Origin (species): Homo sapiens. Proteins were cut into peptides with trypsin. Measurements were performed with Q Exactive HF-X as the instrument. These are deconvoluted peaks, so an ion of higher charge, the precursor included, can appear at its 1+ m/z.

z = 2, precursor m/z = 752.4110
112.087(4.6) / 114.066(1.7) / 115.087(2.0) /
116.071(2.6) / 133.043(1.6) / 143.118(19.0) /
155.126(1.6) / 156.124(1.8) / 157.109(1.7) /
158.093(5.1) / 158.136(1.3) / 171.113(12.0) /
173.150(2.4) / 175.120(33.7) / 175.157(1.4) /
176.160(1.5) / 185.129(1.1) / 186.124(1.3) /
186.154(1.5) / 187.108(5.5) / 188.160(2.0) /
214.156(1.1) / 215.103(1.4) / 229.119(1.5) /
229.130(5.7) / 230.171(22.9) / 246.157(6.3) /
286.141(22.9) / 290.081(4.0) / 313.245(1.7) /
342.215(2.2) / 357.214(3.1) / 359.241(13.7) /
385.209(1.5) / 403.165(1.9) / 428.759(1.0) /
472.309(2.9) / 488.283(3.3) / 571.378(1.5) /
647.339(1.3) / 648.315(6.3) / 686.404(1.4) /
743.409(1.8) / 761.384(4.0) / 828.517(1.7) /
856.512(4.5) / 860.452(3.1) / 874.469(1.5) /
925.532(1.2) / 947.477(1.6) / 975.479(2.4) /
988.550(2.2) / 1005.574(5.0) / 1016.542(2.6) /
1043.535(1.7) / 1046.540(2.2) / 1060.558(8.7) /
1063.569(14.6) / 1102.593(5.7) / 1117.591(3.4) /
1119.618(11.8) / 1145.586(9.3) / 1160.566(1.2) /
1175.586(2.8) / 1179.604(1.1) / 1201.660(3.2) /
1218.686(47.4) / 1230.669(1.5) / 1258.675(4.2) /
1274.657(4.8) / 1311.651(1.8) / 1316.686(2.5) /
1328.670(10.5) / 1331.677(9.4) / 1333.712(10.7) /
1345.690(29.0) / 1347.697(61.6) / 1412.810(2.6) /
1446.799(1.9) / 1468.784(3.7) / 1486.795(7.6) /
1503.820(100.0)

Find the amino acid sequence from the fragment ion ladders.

In neutral form, the 2+ precursor at m/z 752.4110 has a mass of 1502.807 Da.

y series from the C-terminal end, starting value H2O + H+ (19.018):
y1 175.120: +156.102 = R
y2 246.157: +71.037 = A
y3 359.241: +113.084 = L/I
y4 488.283: +129.042 = E
y5 648.315: +160.032 = C(+57.02)
y6 1005.574: +357.259 = K(+229.16)
y7 1119.618: +114.044 = N
y8 1218.686: +99.068 = V
y9 1333.712: +115.026 = D
y10 1446.799: +113.087 = L/I
Last y ion to whole peptide (MH+): 57.02 = G

The b series goes from the N-terminus, and its starting value is a proton (1.007):
b2 171.113: +170.106 = perhaps A + V, or G + L/I (order unknown)
b3 286.141: +115.028 = D
b4 385.209: +99.068 = V
b6 856.512: +471.303 = perhaps K(+229.16) + N (order unknown)
b7 1016.542: +160.030 = C(+57.02)
b8 1145.586: +129.044 = E
b9 1258.675: +113.089 = L/I
What remains between the final b ion and the whole peptide (MH+, less water)? 227.13 = perhaps A + R, or L/I + N, or Q + V (order unknown)

GLDVNK[TMT6plex]C[Carbamidomethyl]EIAR is the matched peptide, and its calculated mass is 1502.808 Da. The steps do not tell L from I, so the letters chosen there are not shown by the ladders.

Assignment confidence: firm
Fragment ions: imm R-NH3 112.087, imm C(cam) 133.043, a2 143.118, y1-H2O 157.109, y1-NH3 158.093, b2 171.113, y1 175.120, int(IA) 185.129, int(DV-CO) 187.108, int(DV) 215.103, int(LD) 229.119, y2-NH3 229.130, whole tag 230.171, y2 246.157, b3 286.141, int(C[Carbamidomethyl]E) 290.081, y3-NH3 342.215, a4 357.214, y3 359.241, b4 385.209, int(C[Carbamidomethyl]EI) 403.165, b6 2+ 428.759, int(NK[TMT6plex]) 472.309, y4 488.283, int(VNK[TMT6plex]) 571.378, int(K[TMT6plex]C[Carbamidomethyl]E) 647.339, y5 648.315, int(DVNK[TMT6plex]) 686.404, precursor-H2O 2+ 743.409, int(NK[TMT6plex]C[Carbamidomethyl]E) 761.384, a6 828.517, b6 856.512, y6-NH3 988.550, y6 1005.574, b7 1016.542, y7-NH3 1102.593, a8 1117.591, y7 1119.618, b8 1145.586, y8-NH3 1201.660, y8 1218.686, a9 1230.669, b9 1258.675, y9-NH3 1316.686, y9 1333.712, y10 1446.799, precursor 1503.820